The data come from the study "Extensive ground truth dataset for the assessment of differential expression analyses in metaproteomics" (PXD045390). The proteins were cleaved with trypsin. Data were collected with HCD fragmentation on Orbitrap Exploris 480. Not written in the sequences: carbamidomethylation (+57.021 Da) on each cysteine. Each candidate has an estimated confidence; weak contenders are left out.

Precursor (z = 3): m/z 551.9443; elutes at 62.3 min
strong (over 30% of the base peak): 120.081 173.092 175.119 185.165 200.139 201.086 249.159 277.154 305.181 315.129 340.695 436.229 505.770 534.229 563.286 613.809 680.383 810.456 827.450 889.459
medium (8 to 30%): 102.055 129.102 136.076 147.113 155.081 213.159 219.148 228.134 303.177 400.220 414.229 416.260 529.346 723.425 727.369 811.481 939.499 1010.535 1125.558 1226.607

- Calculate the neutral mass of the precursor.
  By the relation M = (m/z − 1.00728) × 3, M is 1652.811 Da.

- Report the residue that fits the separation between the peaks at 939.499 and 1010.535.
  A difference of 71.036 is observed; it matches alanine (A), residue mass 71.037.

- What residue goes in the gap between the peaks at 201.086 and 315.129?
  Measured gap 114.043 versus residue mass 114.043: a match to asparagine (N).

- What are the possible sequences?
  AENITDAESGHILGAR
How sure: very strong, 99%
Other possibilities: none

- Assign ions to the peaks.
  * 102.055 = immonium E
* 173.092 = a2
* 175.119 = y1
* 200.139 = internal NI-CO
* 201.086 = b2
* 228.134 = internal NI
* 303.177 = y3
* 315.129 = b3
* 416.260 = y4
* 505.770 = y10^2
* 529.346 = y5
* 563.286 = y11^2
* 613.809 = y12^2
* 723.425 = y7
* 727.369 = y14^2
* 810.456 = y8
* 939.499 = y9
* 1010.535 = y10
* 1125.558 = y11
* 1226.607 = y12